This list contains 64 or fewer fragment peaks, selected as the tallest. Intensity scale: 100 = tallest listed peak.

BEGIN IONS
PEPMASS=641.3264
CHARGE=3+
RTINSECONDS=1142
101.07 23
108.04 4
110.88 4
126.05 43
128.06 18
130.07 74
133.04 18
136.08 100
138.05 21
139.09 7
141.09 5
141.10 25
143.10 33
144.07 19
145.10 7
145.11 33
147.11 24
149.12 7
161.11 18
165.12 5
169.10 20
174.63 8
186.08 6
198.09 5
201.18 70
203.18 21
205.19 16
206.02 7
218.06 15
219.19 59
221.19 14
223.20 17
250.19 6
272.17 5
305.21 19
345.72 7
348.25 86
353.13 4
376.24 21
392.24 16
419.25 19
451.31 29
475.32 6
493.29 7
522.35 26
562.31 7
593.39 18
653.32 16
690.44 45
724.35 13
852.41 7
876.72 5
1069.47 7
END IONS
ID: (+304.21)-STC(+57.02)AQC(+57.02)GYPAAK(+304.21)
Confidence in the match: secure
Modifications: an iTRAQ 8-plex tag on the N-terminus, carbamidomethylation on C3, carbamidomethylation on C6 and an iTRAQ 8-plex tag on K12 | Calculated monoisotopic mass: 1920.9647 Da | Share of listed intensity explained: 31% | Bonds covered: 10 of 11 | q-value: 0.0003 | Source protein: Large ribosomal subunit protein eL37A (RpL37-1, Q9VXX8) | Species: Drosophila melanogaster
Identified fragments: 451.31 is y1 | 522.35 is y2 | 593.39 is y3 | 690.44 is y4 | 345.72 is y4^2 | 392.24 is b1 | 493.29 is b2 | 653.32 is b3 | 724.35 is b4 | 852.41 is b5 | 1069.47 is b7 | 101.07 is imm. Q | 133.04 is imm. C(cam) | 136.08 is imm. Y | 305.21 is intact tag

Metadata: The sample is from Drosophila melanogaster. The sample was digested using trypsin. Spectra were acquired by HCD fragmentation; the instrument was Q Exactive HF.